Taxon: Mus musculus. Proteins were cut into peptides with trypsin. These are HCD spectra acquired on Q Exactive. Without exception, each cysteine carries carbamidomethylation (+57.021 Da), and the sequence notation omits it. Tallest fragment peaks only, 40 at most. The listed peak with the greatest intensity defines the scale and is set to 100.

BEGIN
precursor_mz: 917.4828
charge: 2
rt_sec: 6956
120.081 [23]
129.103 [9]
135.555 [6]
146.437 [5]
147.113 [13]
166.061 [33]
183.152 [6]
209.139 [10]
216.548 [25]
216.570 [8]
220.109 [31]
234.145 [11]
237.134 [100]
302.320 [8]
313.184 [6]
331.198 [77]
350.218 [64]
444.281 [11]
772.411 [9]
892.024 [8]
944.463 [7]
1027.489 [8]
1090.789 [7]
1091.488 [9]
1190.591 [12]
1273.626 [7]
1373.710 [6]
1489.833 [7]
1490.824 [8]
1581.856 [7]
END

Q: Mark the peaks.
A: 147.113 y1, 234.145 y2, 331.198 y3, 444.281 y4, 237.134 b2, 350.218 b3, 772.411 b6, 944.463 b8, 1091.488 b9, 129.103 y1-H2O, 313.184 y3-H2O, 209.139 a2, 120.081 immonium F

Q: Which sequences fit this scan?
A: VHIFFQDGM(+15.99)VTVIPSK, 99%